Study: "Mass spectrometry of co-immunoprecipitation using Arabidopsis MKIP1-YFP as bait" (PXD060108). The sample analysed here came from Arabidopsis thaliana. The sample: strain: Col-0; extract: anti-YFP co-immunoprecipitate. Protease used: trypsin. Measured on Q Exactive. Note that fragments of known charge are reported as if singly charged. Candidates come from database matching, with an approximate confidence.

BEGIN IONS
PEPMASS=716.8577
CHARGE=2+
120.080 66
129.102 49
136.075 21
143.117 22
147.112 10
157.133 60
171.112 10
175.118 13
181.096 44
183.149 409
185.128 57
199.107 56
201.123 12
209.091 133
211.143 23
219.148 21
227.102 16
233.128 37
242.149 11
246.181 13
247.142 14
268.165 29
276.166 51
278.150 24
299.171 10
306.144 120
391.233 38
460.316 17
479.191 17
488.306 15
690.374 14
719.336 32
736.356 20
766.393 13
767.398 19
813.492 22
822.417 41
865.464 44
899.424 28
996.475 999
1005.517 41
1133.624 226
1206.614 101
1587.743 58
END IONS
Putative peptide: EPPIPYW[Dioxidation]LETR 0.85
Modified residues: dioxidation on W7
Monoisotopic mass: 1431.7034 Da
Error: -1.8 ppm
Explained intensity: 66%
Peak annotations: [(996.475, "y7"), (183.149, "PI-CO internal"), (209.091, "b2-H2O"), (306.144, "b3-H2O"), (1206.614, "y9"), (199.107, "a2"), (276.166, "y2"), (719.336, "y5-NH3"), (899.424, "y6"), (211.143, "PI internal"), (136.075, "Y immonium"), (736.356, "y5"), (479.191, "PYW[Dioxidation] internal"), (227.102, "b2"), (175.118, "y1")]